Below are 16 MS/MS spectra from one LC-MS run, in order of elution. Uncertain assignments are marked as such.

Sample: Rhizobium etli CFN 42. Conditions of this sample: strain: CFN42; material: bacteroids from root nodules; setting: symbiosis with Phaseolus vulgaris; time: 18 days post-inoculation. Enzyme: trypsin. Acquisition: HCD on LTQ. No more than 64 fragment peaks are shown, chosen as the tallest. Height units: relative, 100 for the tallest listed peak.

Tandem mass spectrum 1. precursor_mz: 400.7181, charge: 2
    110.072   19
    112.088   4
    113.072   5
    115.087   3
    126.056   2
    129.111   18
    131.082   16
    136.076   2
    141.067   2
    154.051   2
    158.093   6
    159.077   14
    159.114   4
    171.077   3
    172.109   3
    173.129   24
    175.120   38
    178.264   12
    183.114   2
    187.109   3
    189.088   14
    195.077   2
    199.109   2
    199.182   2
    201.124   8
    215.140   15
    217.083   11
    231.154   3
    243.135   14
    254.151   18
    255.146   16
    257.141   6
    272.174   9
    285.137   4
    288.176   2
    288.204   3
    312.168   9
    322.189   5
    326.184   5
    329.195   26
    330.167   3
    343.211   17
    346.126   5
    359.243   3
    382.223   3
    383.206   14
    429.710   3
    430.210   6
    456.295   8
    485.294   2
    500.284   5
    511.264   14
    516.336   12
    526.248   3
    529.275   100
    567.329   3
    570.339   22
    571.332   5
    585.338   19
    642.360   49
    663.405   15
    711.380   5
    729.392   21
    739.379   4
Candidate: ASLEAGPR 95%
Marked peaks: 175.120 is y1, 272.174 is y2, 329.195 is y3, 529.275 is y5, 642.360 is y6, 729.392 is y7, 159.077 is b2, 158.093 is y1-NH3, 255.146 is y2-NH3, 312.168 is y3-NH3, 382.223 is y4-H2O, 383.206 is y4-NH3, 511.264 is y5-H2O, 711.380 is y7-H2O, 141.067 is b2-H2O, 254.151 is b3-H2O, 131.082 is a2, 173.129 is internal-SL-CO, 183.114 is internal-SL-H2O, 201.124 is internal-SL, 215.140 is internal-LE-CO, 243.135 is internal-LE, 330.167 is internal-SLE, 112.088 is immonium R-NH3

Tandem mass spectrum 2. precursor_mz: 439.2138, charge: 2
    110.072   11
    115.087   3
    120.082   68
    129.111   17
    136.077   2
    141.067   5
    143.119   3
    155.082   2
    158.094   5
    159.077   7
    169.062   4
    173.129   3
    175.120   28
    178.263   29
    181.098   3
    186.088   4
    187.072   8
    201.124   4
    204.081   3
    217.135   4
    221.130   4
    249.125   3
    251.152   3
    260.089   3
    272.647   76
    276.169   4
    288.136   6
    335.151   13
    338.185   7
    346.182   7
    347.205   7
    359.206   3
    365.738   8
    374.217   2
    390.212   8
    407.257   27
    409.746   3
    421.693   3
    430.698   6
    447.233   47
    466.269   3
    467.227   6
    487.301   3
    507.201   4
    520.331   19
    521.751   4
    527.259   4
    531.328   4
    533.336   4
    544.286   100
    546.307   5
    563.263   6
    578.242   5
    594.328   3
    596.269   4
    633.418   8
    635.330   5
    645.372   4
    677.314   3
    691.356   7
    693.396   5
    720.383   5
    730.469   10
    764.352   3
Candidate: ADFPGGSAR 90%
Marked peaks: 175.120 is y1, 390.212 is y4, 447.233 is y5, 544.286 is y6, 272.647 is y6²⁺, 691.356 is y7, 346.182 is y7²⁺, 187.072 is b2, 158.094 is y1-NH3, 527.259 is y6-NH3, 169.062 is b2-H2O, 159.077 is a2, 430.698 is parent-NH3²⁺, 155.082 is internal-PG, 120.082 is immonium F

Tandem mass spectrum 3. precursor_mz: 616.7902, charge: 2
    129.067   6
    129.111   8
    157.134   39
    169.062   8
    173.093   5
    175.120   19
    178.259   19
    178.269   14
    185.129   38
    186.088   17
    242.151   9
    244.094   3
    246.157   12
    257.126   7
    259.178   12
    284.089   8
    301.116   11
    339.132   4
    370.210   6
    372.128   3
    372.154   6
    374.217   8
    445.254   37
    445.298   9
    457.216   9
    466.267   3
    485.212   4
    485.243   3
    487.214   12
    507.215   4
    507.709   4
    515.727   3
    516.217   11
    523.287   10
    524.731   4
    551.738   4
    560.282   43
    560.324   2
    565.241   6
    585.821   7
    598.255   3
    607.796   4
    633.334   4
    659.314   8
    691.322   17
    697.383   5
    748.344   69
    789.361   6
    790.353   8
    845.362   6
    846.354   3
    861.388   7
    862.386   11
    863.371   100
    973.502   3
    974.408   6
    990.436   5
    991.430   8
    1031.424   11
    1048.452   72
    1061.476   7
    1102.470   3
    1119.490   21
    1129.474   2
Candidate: none found

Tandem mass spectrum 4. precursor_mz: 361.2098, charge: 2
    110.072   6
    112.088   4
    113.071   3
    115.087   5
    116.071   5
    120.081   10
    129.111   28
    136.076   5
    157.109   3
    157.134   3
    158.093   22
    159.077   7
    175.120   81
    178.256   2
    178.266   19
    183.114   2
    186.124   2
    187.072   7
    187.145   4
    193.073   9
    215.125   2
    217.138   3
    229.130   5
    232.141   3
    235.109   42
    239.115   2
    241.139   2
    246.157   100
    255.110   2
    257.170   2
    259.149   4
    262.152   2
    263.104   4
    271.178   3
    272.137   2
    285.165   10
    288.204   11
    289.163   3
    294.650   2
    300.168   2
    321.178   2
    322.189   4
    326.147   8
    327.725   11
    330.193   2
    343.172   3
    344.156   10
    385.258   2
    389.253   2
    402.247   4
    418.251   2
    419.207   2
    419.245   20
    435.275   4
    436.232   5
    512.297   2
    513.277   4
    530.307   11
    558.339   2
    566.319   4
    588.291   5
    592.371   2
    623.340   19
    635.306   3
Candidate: no confident match

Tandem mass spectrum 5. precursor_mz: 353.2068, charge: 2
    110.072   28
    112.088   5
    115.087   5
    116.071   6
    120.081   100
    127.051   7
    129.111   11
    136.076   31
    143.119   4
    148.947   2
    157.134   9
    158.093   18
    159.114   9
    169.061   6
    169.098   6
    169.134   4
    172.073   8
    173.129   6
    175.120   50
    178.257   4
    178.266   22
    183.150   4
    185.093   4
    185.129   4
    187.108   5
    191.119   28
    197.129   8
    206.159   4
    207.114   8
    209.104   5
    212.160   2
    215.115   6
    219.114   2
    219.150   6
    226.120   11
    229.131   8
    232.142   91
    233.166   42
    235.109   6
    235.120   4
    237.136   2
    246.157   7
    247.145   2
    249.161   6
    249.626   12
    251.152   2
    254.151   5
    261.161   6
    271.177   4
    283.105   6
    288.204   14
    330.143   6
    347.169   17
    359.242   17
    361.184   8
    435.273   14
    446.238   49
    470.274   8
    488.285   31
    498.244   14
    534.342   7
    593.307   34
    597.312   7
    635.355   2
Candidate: AFAGLAR 25%
Marked peaks: 175.120 is y1, 246.157 is y2, 359.242 is y3, 219.114 is b2, 158.093 is y1-NH3, 229.131 is y2-NH3, 470.274 is y5-NH3, 191.119 is a2, 112.088 is immonium R-NH3, 120.081 is immonium F

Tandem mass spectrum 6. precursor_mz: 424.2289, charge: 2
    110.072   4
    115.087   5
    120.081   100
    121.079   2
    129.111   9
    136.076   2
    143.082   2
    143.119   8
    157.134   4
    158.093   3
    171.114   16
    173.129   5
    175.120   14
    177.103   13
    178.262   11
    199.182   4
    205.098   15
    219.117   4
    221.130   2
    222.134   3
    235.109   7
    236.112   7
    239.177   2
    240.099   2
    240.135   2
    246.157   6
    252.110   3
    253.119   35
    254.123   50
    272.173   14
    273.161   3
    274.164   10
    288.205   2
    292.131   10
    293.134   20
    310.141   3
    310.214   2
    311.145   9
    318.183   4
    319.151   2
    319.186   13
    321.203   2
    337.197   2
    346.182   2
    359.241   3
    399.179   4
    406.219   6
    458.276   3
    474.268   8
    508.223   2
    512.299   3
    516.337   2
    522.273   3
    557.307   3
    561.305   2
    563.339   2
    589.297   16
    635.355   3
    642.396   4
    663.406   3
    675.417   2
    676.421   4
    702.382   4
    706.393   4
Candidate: unknown

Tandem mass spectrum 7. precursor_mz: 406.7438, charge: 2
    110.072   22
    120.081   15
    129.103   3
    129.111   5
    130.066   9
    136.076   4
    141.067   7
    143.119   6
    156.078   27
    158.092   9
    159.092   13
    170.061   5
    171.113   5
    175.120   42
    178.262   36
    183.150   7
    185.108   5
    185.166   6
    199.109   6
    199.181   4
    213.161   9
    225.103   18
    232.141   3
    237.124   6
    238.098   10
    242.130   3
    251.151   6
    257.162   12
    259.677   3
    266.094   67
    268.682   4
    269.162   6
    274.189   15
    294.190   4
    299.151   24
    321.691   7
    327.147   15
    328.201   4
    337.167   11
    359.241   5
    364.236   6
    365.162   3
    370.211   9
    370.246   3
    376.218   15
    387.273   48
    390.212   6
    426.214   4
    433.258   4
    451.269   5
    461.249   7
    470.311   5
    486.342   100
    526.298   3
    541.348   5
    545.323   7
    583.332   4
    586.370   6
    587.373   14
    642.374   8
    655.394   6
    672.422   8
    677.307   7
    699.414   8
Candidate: VAPWALR 50%
Marked peaks: 175.120 is y1, 359.241 is y3, 545.323 is y4, 642.374 is y5, 321.691 is y5²⁺, 171.113 is b2, 158.092 is y1-NH3, 143.119 is a2, 159.092 is immonium W

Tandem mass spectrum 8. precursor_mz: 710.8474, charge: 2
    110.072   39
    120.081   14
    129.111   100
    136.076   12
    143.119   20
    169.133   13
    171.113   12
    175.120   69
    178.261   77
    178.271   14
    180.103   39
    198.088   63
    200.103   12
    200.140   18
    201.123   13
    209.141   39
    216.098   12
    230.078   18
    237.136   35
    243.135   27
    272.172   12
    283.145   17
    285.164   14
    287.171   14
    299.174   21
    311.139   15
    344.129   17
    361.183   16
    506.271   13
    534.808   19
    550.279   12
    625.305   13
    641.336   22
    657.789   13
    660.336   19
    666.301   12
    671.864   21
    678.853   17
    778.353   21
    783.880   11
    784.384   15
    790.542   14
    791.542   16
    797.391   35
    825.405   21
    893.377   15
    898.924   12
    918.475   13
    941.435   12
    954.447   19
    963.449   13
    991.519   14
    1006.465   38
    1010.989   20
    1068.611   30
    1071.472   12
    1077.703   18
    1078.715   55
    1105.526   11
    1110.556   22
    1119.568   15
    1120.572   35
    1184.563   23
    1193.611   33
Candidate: FYAELHALDADR 50%
Marked peaks: 175.120 is y1, 361.183 is y3, 660.336 is y6, 797.391 is y7, 1110.556 is y10, 311.139 is b2, 283.145 is a2, 110.072 is immonium H, 120.081 is immonium F, 136.076 is immonium Y

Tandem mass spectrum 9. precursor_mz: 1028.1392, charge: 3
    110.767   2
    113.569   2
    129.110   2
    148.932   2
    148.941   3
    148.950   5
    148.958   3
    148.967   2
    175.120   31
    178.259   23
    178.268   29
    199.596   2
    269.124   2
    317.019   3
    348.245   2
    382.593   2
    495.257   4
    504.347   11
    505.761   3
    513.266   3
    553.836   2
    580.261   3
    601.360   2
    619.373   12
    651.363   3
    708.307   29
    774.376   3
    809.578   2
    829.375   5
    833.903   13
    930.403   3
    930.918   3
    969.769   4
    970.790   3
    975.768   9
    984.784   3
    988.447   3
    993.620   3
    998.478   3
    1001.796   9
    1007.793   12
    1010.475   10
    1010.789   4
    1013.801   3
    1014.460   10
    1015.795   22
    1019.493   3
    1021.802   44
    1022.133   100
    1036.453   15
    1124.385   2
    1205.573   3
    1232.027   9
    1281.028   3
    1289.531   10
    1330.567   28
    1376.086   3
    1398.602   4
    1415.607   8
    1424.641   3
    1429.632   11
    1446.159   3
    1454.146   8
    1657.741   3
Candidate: not identified

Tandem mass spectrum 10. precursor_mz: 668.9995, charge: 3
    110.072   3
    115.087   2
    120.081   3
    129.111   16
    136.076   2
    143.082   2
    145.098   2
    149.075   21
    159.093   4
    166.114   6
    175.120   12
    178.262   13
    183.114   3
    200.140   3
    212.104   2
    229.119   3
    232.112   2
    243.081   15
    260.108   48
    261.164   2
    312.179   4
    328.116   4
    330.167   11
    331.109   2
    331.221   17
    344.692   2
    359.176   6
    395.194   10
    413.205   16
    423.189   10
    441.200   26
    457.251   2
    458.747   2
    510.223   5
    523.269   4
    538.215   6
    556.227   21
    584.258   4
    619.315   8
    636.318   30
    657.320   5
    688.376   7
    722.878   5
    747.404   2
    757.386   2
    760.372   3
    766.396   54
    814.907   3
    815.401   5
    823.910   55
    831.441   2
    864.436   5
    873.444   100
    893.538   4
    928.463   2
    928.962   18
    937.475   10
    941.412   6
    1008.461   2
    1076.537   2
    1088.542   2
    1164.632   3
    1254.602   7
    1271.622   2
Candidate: none found

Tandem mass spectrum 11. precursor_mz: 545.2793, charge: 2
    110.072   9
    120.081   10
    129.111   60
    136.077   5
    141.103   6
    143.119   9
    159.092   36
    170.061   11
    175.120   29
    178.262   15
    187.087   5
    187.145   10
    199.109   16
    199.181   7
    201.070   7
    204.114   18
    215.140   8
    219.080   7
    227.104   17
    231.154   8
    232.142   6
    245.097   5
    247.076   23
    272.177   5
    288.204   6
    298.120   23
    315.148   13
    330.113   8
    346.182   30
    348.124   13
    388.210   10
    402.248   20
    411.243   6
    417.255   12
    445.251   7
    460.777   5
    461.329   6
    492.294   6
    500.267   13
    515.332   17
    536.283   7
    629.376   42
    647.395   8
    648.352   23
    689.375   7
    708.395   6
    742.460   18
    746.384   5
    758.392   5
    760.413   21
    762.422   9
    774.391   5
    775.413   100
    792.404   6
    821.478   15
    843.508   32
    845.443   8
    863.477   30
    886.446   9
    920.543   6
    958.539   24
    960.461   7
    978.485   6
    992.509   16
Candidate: WQPGEGFIR 70%
Marked peaks: 175.120 is y1, 288.204 is y2, 492.294 is y4, 775.413 is y7, 388.210 is y7²⁺, 315.148 is b2, 758.392 is y7-NH3, 886.446 is y8-NH3, 298.120 is b2-NH3, 120.081 is immonium F, 159.092 is immonium W
Looks chimeric with: MDTLNINLR, 2+, precursor 545.29. Ions: 247.076 is b2, 348.124 is b3, 402.248 is y3, 515.332 is y4, 629.376 is y5, 742.460 is y6, 843.508 is y7, 958.539 is y8

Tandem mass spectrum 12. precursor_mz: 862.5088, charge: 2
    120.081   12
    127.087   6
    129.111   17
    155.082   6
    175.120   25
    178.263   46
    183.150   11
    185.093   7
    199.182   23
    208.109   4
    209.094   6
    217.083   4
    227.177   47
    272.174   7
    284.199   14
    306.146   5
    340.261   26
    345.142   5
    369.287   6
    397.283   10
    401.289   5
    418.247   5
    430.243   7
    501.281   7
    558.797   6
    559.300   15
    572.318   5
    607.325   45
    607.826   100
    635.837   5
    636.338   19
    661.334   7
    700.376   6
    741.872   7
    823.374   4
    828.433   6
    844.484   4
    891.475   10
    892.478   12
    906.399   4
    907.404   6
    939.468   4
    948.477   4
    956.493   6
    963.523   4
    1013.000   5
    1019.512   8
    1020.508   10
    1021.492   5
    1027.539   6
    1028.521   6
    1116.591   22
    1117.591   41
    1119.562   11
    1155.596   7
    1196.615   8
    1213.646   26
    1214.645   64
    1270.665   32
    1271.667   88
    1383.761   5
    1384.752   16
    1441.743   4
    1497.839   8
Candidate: no reliable match

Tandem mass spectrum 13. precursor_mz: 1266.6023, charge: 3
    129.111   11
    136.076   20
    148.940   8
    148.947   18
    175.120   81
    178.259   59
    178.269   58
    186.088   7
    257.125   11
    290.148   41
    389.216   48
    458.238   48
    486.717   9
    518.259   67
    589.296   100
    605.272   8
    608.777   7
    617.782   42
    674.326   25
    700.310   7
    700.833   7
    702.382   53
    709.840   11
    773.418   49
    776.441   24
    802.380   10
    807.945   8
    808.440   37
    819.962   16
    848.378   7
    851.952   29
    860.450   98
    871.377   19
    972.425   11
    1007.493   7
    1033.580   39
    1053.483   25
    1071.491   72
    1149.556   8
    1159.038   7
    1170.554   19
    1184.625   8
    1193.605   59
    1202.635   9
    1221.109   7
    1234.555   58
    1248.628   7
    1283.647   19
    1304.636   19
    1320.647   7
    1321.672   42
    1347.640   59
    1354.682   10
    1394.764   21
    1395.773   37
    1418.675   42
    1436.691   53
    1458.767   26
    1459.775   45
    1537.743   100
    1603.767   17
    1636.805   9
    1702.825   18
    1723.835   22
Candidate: no peptide assigned

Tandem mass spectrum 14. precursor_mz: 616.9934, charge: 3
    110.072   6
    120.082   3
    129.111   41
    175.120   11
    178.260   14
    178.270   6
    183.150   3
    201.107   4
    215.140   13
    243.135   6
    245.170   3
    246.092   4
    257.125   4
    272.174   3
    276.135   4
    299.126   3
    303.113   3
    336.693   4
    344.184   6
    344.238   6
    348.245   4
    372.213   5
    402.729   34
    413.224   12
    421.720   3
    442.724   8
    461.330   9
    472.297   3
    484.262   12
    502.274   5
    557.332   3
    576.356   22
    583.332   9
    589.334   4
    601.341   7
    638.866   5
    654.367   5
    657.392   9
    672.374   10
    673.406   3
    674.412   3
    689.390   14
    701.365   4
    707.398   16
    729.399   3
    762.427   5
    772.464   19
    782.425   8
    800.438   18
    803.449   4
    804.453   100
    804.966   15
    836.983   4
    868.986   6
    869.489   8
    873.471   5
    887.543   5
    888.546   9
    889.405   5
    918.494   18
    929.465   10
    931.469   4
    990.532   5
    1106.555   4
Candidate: unidentified

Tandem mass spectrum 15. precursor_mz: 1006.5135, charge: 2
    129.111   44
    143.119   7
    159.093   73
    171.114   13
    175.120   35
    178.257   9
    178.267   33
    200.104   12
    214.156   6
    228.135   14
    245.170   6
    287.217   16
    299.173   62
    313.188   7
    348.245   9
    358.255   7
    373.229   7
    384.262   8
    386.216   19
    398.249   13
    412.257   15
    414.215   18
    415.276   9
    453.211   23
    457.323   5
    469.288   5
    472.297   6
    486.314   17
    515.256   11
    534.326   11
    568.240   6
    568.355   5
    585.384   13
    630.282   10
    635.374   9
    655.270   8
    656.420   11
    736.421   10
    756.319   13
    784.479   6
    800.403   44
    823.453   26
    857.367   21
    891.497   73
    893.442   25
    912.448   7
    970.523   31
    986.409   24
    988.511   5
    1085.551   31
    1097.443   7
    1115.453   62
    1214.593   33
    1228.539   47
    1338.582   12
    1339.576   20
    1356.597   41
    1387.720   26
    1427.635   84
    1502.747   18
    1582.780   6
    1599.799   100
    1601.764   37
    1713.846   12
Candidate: unknown

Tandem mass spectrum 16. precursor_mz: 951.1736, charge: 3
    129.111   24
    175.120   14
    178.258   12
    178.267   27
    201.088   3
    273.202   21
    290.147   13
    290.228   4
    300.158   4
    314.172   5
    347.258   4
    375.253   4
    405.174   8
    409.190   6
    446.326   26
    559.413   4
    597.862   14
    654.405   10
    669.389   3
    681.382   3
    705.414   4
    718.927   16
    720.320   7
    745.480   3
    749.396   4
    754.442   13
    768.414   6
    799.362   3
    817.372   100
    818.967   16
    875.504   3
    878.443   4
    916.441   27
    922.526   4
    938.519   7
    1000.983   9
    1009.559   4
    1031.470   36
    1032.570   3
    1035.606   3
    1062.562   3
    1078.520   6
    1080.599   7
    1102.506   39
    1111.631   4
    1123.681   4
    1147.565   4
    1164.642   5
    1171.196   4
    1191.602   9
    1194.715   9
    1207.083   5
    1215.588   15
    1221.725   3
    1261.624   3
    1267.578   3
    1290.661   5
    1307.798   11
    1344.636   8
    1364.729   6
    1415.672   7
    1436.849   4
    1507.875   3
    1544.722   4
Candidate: not identified